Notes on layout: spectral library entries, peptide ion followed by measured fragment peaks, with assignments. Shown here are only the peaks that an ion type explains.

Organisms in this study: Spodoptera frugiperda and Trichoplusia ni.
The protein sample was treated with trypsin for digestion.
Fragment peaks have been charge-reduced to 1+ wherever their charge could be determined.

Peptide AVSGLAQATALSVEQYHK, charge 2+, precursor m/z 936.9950
pk 1246.655 100 <y11>
pk 1175.605 84 <y10>
pk 1445.742 82 <y13>
pk 890.434 55 <y7>
pk 258.143 30 <b3>
pk 428.252 26 <b5>
pk 1374.712 26 <y12>
pk 329.184 25 <internal SGLA>
pk 297.156 24 <b4-18>
pk 1074.550 24 <y9>
pk 704.336 23 <y5>
pk 1003.521 19 <y8>
pk 143.118 19 <a2>
pk 872.439 17 <y7-18>
pk 284.171 15 <y2>
Confidence: 0.99

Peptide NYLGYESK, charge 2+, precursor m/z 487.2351
pk 250.119 100 <a2>
pk 583.273 83 <y5>
pk 696.357 76 <y6>
pk 136.076 48 <Y immonium>
pk 234.145 42 <y2>
pk 129.102 24 <y1-18>
pk 278.114 11 <b2>
pk 345.178 9 <y3-18>
pk 147.113 8 <y1>
pk 363.189 6 <y3>
pk 130.086 5 <y1-17>
Confidence: 0.98

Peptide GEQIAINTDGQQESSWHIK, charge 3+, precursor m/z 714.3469
pk 315.131 100 <b3>
pk 1199.576 73 <y10>
pk 1529.699 56 <y13>
pk 1014.496 55 <y8>
pk 187.072 53 <b2>
pk 1314.608 44 <y11>
pk 757.409 37 <y6>
pk 886.440 36 <y7>
pk 159.076 34 <a2>
pk 397.256 31 <y3>
pk 857.419 28 <y15^2+>
pk 1415.655 23 <y12>
pk 260.196 23 <y2>
pk 157.133 22 <internal IA-28>
pk 185.128 22 <internal IA>
pk 216.098 20 <internal NT>
pk 147.113 20 <y1>
pk 299.172 20 <internal AIN>
pk 756.848 13 <y13-17^2+>
pk 997.473 11 <y8-17>
pk 313.187 11 <internal QIA>
pk 428.216 11 <b4>
pk 228.135 9 <internal IN>
pk 499.249 8 <b5>
pk 258.108 8 <internal EQ>
pk 251.150 8 <internal HI>
pk 708.331 7 <y12^2+>
pk 331.127 7 <internal NTD>
Confidence: 0.99

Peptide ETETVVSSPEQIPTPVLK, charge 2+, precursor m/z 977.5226
pk 654.420 100 <y6>
pk 1295.722 78 <y12>
pk 1121.658 72 <y10>
pk 1394.792 68 <y13>
pk 456.318 41 <y4>
pk 443.178 40 <b4-18>
pk 1208.689 32 <y11>
pk 542.245 31 <b5-18>
pk 213.087 22 <b2-18>
pk 355.162 14 <internal PEQ>
pk 636.410 12 <y6-18>
pk 767.502 12 <y7>
pk 314.136 12 <internal SPE>
pk 231.098 12 <b2>
pk 461.188 11 <b4>
pk 312.155 9 <internal ETV-18>
pk 342.130 9 <b3-18>
pk 468.247 8 <internal PEQI>
pk 260.198 8 <y2>
pk 560.256 7 <b5>
pk 508.312 7 <internal PTPVL>
pk 360.140 6 <b3>
pk 330.165 6 <internal ETV>
pk 532.261 5 <a5>
pk 310.213 5 <internal PVL>
pk 201.123 5 <internal TV>
pk 185.091 5 <internal SP>
pk 203.102 5 <a2>
pk 197.128 4 <internal PV>
pk 442.194 4 <internal SPEQ>
pk 895.564 4 <y8>
pk 641.316 4 <b6-18>
pk 332.145 4 <a3>
pk 296.123 3 <internal SPE-18>
pk 666.348 3 <internal PEQIPT>
pk 1277.712 3 <y12-18>
pk 1594.918 2 <y15>
pk 728.346 2 <b7-18>
pk 227.102 2 <internal PE>
Confidence: 0.99